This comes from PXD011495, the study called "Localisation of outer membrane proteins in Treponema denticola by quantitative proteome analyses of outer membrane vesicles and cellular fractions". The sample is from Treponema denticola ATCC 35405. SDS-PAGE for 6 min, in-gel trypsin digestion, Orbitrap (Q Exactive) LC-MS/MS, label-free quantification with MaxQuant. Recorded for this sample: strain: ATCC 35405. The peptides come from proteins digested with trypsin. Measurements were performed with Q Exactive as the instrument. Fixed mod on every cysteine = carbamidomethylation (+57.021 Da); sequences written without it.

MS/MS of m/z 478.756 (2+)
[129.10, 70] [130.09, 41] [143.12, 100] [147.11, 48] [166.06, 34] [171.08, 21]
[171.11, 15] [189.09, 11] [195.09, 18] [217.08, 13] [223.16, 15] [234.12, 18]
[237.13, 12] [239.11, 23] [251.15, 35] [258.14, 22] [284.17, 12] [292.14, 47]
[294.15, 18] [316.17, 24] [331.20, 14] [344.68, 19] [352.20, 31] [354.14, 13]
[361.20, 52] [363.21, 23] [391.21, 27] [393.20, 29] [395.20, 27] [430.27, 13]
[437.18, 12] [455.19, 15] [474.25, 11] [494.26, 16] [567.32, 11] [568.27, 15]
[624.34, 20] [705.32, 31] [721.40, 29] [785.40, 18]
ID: TDTHLIEK, 0.90
PTMs: none | Formula: C41H69N11O15 | Calculated mass: 955.4975 Da | Bond coverage: 4 of 7 | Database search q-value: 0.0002 | Source protein: Uncharacterized protein (TDE_2708, Q73J68) | Location: 380-387 | Precursor neutral mass: 955.497 Da | Residues whose order the peaks leave open: T1-D2, T3-H4, I6-E7
Fragment matches: y1-H2O (129.10) | y1 (147.11) | y1-NH3 (130.09) | y2-H2O (258.14) | b4 (455.19) | b5 (568.27) | b2 (217.08) | b4-H2O (437.18) | a2 (189.09)